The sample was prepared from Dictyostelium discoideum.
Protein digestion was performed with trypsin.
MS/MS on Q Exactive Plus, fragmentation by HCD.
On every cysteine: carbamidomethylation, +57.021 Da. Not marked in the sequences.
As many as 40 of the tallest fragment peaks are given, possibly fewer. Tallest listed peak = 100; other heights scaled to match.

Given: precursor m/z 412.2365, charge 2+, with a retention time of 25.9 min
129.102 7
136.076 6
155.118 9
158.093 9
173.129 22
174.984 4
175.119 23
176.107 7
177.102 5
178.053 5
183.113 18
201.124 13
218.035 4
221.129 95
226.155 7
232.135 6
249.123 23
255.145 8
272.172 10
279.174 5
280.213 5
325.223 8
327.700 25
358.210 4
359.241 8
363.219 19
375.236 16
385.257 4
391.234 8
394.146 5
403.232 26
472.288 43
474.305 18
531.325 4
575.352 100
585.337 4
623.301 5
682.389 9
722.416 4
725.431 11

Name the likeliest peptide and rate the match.
TFTVTVR (very high)

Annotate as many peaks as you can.
  175.119 y1
  375.236 y3
  474.305 y4
  575.352 y5
  722.416 y6
  249.123 b2
  158.093 y1-NH3
  358.210 y3-NH3
  279.174 y5-H2O(2+)
  221.129 a2
  403.232 parent-H2O(2+)
  173.129 int TV-CO
  183.113 int TV-H2O
  201.124 int TV